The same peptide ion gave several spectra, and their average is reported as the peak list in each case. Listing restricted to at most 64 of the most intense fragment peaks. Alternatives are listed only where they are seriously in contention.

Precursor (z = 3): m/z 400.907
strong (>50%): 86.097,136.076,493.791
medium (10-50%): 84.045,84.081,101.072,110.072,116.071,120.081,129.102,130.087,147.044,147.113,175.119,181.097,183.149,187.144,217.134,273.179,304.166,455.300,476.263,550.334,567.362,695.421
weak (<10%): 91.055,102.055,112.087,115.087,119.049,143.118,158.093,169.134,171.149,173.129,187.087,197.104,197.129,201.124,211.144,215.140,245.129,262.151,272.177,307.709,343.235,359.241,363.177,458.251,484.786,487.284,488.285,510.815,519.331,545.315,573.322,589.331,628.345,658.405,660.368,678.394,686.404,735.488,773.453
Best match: TLGRLATELAR [99%]
Chemical formula: C51H93N17O16
Calculated monoisotopic mass: 1199.6986 Da
Share of listed intensity explained: 34%
Bonds covered: 8 of 10
Protein: Large ribosomal subunit protein uL13 (rplM, P0AA10)
Taxon: Escherichia coli
Matched peaks: 86.097 [immonium L/I]; 493.791 [y9++]; 187.144 [a2]; 175.119 [y1]; 550.334 [y10++]; 84.045 [immonium E-H2O]; 695.421 [b7-H2O]; 197.129 [b2-H2O]; 102.055 [immonium E]; 359.241 [y3]; 215.140 [b2]; 589.331 [y5]; 488.285 [y4]; 112.087 [immonium R-NH3]; 158.093 [y1-NH3]; 660.368 [y6]; 484.786 [y9-H2O++]; 773.453 [y7]

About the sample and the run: Sample species: Escherichia coli. MS/MS fragmentation: HCD.